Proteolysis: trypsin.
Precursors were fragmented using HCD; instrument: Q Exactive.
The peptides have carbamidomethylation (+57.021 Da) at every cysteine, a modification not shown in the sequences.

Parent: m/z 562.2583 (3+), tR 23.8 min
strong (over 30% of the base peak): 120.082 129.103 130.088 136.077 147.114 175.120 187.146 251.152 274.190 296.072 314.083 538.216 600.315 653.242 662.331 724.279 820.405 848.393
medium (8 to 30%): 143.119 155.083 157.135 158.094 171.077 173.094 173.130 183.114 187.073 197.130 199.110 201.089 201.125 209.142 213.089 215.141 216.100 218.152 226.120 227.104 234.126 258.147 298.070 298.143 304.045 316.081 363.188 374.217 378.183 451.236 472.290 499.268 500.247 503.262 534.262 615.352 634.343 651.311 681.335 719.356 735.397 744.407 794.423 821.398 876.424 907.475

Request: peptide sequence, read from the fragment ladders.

From precursor m/z 562.2583 and charge 3+, the neutral mass comes to 1683.753 Da.

The y series goes from the C-terminus, and its starting value is water plus a proton (19.018):
y1 147.114: +128.096 = K
y2 218.152: +71.038 = A
y3 378.183: +160.031 = C(+57.02)
y4 538.216: +160.033 = C(+57.02)
y5 653.242: +115.026 = D
y6 724.279: +71.037 = A
How far from the last y ion to MH+? 960.48 = a gap of unknown composition

b series from the N-terminal end, starting value H+ (1.007):
b? 499.268: +498.261 = a gap of unknown composition
b? 662.331: +163.063 = Y
b? 719.356: +57.025 = G
b? 848.393: +129.037 = E

The complement of y 724.279 lies 113.10 from b 848.393: L/I

The steps fix [gap 498.261]YGELADCCAK, where a mass stands for residues that they leave open. Read L as L or I.

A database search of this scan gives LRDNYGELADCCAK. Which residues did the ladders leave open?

- LRDN: calculated 498.255, observed 498.261
Calculated mass 1683.734 Da; observed 1683.753 Da.

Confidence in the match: high
Matched peaks: 147.11 is y1 +K, 218.15 is y2 +A, 378.18 is y3 +C, 538.22 is y4 +C, 653.24 is y5 +D, 724.28 is y6 +A, 499.27 is b4, 662.33 is b5 +Y, 719.36 is b6 +G, 848.39 is b7 +E, 129.10 is y1-H2O, 130.09 is y1-NH3, 201.13 is y2-NH3, 820.41 is a7, 136.08 is immonium Y